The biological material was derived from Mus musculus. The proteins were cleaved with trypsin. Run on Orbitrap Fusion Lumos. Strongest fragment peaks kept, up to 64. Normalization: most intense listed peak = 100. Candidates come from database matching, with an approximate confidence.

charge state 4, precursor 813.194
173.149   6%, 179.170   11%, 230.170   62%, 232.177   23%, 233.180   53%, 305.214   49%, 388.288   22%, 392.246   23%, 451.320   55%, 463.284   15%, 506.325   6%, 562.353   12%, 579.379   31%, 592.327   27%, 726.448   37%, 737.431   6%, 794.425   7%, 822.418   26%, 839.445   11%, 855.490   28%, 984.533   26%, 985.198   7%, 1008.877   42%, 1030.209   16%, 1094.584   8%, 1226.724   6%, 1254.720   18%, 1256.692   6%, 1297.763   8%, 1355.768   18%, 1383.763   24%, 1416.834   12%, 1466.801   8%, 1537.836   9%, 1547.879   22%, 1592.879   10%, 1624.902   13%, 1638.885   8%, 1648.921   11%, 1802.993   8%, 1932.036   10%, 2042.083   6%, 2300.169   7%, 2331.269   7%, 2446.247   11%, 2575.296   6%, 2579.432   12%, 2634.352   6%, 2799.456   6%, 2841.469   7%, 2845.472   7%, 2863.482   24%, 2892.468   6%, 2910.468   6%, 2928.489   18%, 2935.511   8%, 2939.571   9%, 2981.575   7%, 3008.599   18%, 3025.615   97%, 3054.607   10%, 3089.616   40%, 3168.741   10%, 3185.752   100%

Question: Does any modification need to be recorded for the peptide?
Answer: Yes, the peptide carries a TMTpro tag on the N-terminus, a TMTpro tag on K6, oxidation on M8, a TMTpro tag on K12 and a TMTpro tag on K17.

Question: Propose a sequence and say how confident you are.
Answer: [TMTpro]-SAETEK[TMTpro]EM[Oxidation]ATMK[TMTpro]EEFQK[TMTpro]
Match confidence: high, 95%

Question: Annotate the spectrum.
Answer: intact tag 305.214, b1 392.246, y1 451.320, b2 463.284, y2-NH3 562.353, y2 579.379, b3 592.327, y3 726.448, a5 794.425, b5 822.418, y4 855.490, y5 984.533, a6 1226.724, b6 1254.720, a7 1355.768, b7 1383.763, y6 1416.834, b8-CH4SO 1466.801, b9-CH4SO 1537.836, y7 1547.879, b10-CH4SO 1638.885, y8 1648.921, y10-CH4SO 1802.993, y11-CH4SO 1932.036, b13-CH4SO 2331.269, b16 2799.456, y16-NH3 2841.469